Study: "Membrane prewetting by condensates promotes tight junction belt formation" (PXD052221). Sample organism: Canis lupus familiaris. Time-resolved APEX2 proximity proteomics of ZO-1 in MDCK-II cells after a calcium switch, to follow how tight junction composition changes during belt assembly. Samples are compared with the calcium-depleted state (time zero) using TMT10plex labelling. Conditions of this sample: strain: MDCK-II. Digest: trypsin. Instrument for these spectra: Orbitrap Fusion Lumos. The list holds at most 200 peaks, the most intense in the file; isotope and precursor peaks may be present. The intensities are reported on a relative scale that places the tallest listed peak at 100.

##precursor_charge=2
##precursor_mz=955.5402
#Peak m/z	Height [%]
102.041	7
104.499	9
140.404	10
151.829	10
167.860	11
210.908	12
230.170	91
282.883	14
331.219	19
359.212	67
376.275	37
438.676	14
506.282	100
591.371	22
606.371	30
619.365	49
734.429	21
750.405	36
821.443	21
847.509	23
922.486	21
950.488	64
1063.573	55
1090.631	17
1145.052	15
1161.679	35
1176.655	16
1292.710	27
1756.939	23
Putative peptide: (+229.16)-EFIMAELIQTEK(+229.16)
Conf.: 65%
Other possibilities: (+229.16)-EFIMAELLQTEK(+229.16) - 35%
Mass alone cannot separate the I and L versions.
Measured neutral mass: 1909.066 Da
Matched peaks (first sequence): 230.170 is tag ion, 331.219 is a1, 359.212 is b1, 376.275 is y1, 506.282 is b2, 591.371 is a3, 606.371 is y3, 619.365 is b3, 734.429 is y4, 750.405 is b4, 821.443 is b5, 847.509 is y5, 922.486 is a6, 950.488 is b6, 1063.573 is b7, 1176.655 is b8